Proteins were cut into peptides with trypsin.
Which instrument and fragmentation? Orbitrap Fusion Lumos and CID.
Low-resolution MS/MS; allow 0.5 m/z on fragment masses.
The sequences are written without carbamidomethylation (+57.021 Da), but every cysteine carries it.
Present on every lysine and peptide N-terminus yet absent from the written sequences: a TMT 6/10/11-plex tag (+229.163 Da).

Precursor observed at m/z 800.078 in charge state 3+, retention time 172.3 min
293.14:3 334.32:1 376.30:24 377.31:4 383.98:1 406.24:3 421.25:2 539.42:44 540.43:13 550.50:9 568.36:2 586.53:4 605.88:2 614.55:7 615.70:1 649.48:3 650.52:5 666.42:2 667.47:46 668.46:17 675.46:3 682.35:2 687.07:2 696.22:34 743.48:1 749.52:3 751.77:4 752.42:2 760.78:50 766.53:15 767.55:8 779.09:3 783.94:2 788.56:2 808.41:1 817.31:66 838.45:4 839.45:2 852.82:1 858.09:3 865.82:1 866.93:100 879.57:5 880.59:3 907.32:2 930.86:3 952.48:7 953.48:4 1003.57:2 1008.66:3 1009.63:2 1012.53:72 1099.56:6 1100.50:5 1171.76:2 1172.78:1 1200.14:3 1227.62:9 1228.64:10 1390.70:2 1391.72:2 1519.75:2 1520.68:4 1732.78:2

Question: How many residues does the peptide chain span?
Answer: Residue count: 15.

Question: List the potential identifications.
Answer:
1. MANEYNFQYELVQYK	99%

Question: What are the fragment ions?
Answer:
* 376.30 = y1
* 377.31 = y1 iso1
* 539.42 = y2
* 540.43 = y2 iso1
* 550.50 = b7²⁺
* 586.53 = y7²⁺
* 614.55 = b8²⁺
* 649.48 = y3-H2O
* 667.47 = y3
* 668.46 = y3 iso1
* 675.46 = b4
* 687.07 = b9-H2O²⁺
* 696.22 = b9²⁺
* 749.52 = y4-NH3
* 760.78 = b10²⁺
* 766.53 = y4
* 767.55 = y4 iso1
* 817.31 = b11²⁺
* 838.45 = b5
* 839.45 = b5 iso1
* 879.57 = y5
* 880.59 = y5 iso1
* 952.48 = b6
* 953.48 = b6 iso1
* 1008.66 = y6
* 1009.63 = y6 iso1
* 1099.56 = b7
* 1100.50 = b7 iso1
* 1171.76 = y7
* 1172.78 = y7 iso1
* 1227.62 = b8
* 1390.70 = b9
* 1519.75 = b10

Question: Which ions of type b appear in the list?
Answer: b4, b5, b6, b7, b8, b9, b10 and b11.

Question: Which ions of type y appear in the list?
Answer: y1, y2, y3, y4, y5, y6 and y7.